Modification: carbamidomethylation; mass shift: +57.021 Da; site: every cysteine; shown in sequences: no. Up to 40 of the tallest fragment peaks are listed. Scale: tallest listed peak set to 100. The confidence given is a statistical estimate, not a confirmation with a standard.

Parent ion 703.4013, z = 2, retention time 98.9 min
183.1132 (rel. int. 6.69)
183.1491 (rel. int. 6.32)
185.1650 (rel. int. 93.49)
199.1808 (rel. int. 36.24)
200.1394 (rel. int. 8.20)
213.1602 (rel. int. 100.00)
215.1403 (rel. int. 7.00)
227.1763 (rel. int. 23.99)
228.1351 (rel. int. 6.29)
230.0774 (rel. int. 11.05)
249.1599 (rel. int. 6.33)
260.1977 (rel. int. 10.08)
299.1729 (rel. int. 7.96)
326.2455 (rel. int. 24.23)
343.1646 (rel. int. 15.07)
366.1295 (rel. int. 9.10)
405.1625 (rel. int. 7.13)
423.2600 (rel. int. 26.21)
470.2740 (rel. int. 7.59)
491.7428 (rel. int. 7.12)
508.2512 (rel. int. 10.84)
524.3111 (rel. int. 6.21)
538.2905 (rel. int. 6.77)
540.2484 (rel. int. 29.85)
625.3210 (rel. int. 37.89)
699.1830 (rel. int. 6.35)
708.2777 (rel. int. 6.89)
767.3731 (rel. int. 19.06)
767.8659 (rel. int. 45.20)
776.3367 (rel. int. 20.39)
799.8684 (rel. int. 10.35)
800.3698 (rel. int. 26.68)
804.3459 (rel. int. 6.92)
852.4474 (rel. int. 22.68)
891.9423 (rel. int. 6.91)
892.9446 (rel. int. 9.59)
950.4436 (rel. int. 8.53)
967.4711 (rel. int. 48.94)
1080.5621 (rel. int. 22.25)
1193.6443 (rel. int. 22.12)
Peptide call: VLLLDNLSDYIK, probability 0.99
Elemental formula: C65H108N14O20 | Precursor error: +1.1 ppm | Backbone bonds with an ion: 8 of 11 | Stretches of unproven order: V1-L2, N6-L7, I11-K12
Peak labels: 185.1650 a_2; 199.1808 internal LL-CO; 200.1394 internal NL-CO; 213.1602 b_2; 227.1763 internal LL; 228.1351 internal NL; 230.0774 internal DN; 260.1977 y_2; 326.2455 b_3; 343.1646 internal LDN; 366.1295 internal SDY; 423.2600 y_3; 538.2905 y_4; 625.3210 y_5; 852.4474 y_7; 950.4436 y_8-NH3; 967.4711 y_8; 1080.5621 y_9; 1193.6443 y_10

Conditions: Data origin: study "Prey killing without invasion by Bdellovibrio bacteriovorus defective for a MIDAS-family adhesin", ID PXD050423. Recorded for this sample: organism: Escherichia coli prey with Bdellovibrio bacteriovorus predator; strain: B. bacteriovorus HD100 Δbd0875 on E. coli S17-1; material: empty bdelloplasts enriched by Percoll gradient; genotype: predator deletion of bd0875 (MIDAS adhesin). Protein digestion was performed with trypsin. Fragmentation by HCD; spectra measured on Q Exactive.